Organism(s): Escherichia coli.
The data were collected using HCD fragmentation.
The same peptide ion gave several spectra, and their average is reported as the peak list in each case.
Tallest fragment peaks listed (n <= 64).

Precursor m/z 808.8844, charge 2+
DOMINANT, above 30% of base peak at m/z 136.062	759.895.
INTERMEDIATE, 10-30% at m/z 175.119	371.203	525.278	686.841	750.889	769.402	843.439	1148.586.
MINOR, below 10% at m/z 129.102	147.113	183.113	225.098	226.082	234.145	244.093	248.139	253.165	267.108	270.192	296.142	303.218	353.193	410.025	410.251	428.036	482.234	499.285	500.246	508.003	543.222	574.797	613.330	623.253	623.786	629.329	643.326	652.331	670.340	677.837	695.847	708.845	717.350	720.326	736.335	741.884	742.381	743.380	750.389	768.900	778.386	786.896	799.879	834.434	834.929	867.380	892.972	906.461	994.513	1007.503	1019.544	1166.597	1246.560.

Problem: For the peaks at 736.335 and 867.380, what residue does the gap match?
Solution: The gap comes to 131.045. The residue that fits is methionine (M), residue mass 131.040.

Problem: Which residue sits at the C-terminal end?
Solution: K, that is, lysine.

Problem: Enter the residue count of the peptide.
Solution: 13 amino acid residues.

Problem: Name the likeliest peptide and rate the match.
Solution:
1. IRAS(+79.97)DLMHLEHSK - 99%

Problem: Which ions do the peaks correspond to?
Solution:
129.102 y1-H2O
147.113 y1
225.098 internal-HS
234.145 y2
253.165 b2-NH3
267.108 internal-EH
270.192 b2
353.193 y3-H2O
371.203 y3
410.251 b4-H3PO4
482.234 y4-H2O
500.246 y4
525.278 b5-H3PO4
574.797 b10-H3PO4++
613.330 y5
623.253 b5
623.786 b10++
643.326 b11-H3PO4++
686.841 b12-H3PO4++
736.335 b6
750.389 y6
759.895 parent-H3PO4++
769.402 b7-H3PO4
799.879 parent-H2O++
867.380 b7
906.461 b8-H3PO4
994.513 y8
1019.544 b9-H3PO4
1148.586 b10-H3PO4
1246.560 b10